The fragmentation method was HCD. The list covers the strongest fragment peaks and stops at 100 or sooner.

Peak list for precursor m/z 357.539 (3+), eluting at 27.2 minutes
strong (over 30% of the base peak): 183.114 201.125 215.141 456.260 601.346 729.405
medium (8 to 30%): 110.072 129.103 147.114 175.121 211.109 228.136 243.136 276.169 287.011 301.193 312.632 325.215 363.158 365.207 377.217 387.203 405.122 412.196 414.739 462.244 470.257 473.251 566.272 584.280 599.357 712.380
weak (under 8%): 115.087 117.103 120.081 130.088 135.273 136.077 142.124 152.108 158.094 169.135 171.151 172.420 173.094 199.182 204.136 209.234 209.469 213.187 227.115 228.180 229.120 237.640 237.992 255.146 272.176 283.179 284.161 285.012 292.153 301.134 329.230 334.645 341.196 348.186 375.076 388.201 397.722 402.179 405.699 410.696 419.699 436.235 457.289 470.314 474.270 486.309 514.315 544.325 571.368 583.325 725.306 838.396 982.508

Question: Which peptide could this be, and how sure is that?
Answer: LEVQGSRPGK
Posterior probability: 99%
Alternative assignments: n/a

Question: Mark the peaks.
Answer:
m/z 129.103: y1-H2O
m/z 130.088: y1-NH3
m/z 147.114: y1
m/z 204.136: y2
m/z 215.141: a2
m/z 243.136: b2
m/z 283.179: y3-H2O
m/z 284.161: y3-NH3
m/z 301.193: y3
m/z 341.196: SRP internal
m/z 365.207: y7++
m/z 414.739: y8++
m/z 457.289: y4
m/z 544.325: y5
m/z 601.346: y6
m/z 712.380: y7-NH3
m/z 729.405: y7

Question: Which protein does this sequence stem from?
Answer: Serine/threonine-protein phosphatase PP1-alpha catalytic subunit (PPP1CA, P62136), residues 17 to 26.

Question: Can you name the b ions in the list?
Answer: b2.